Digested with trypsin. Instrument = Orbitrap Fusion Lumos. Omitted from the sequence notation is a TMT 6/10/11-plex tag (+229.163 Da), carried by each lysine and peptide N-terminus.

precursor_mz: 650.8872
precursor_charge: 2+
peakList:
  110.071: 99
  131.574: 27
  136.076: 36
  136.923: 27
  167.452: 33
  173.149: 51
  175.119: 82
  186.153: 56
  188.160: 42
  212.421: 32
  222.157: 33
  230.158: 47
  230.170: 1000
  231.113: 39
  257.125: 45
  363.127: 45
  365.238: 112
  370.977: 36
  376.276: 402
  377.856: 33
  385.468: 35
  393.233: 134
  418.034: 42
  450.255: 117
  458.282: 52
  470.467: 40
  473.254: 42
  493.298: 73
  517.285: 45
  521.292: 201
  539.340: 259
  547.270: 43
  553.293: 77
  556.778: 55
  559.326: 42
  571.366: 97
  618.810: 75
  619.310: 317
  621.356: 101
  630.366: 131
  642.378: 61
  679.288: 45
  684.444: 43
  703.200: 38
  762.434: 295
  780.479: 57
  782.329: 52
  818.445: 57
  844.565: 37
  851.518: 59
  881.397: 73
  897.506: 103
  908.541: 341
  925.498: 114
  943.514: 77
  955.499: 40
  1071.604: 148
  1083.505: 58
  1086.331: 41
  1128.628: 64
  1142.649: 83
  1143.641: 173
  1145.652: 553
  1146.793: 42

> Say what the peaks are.
mz,ion
376.276,y1 +K
539.340,y2 +Y
780.479,y4 +QL
851.518,y5 +A
908.541,y6 +G
393.233,b1 +Y
450.255,b2 +G
521.292,b3 +A
762.434,b5 +QL
925.498,b6 +Y
365.238,a1
493.298,a3
897.506,a6
642.378,prec-NH3++
257.125,int. GAQ
136.076,imm. Y
230.170,whole tag

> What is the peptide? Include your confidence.
YGAQLYK
Reliability: probable

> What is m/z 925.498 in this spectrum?
m/z 925.498 represents b6, namely the first 6 residues (YGAQLY), charge 1+.

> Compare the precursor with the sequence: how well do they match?
The calculated value is m/z 650.8869, and the resulting error is +0.4 ppm.